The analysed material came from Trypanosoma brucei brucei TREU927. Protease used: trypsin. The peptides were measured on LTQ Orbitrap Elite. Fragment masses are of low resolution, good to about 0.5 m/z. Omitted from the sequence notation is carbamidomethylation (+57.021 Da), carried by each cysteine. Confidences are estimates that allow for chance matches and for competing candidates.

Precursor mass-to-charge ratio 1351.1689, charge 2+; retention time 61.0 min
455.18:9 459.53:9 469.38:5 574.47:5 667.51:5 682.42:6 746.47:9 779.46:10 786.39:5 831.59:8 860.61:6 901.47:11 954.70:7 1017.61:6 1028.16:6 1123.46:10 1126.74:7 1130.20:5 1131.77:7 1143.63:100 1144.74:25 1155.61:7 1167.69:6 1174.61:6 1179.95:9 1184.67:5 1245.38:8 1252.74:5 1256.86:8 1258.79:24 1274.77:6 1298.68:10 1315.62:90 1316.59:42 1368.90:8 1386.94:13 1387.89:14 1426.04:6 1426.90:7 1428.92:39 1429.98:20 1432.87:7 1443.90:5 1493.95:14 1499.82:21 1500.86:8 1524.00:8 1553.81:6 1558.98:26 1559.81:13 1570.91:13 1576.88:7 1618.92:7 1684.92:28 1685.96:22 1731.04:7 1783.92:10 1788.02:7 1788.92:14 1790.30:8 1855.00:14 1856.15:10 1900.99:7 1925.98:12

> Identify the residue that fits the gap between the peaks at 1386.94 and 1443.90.
The two peaks differ by 56.96; this matches glycine (G), residue mass 57.02.

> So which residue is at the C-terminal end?
It is arginine (R).

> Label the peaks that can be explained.
459.53 y4, 746.47 y7, 860.61 y8, 1143.63 y10, 1258.79 y11, 1315.62 y12, 1428.92 y13, 1499.82 y14, 1570.91 y15, 1684.92 y16, 1783.92 y17, 1855.00 y18, 1925.98 y19, 1245.38 y24++, 1017.61 b10, 1131.77 b11, 1386.94 b14, 1443.90 b15, 1558.98 b16, 1126.74 y10-NH3, 1298.68 y12-NH3, 1553.81 y15-NH3, 954.70 y19-H2O++, 901.47 b9-NH3, 1184.67 b12-H2O, 1256.86 b13-NH3, 1368.90 b14-H2O, 1426.04 b15-H2O, 1426.90 b15-NH3, 1174.61 a12, 1144.74 y10 isotope, 1316.59 y12 isotope, 1387.89 b14 isotope, 1429.98 y13 isotope, 1500.86 y14 isotope, 1559.81 b16 isotope, 1685.96 y16 isotope, 1856.15 y18 isotope

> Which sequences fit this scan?
LVNTYGQAAVNAALGDPWNATDNVAR (confident)

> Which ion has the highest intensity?
For m/z 1143.63, the assignment is y10: the last 10 residues (PWNATDNVAR), charge 1+.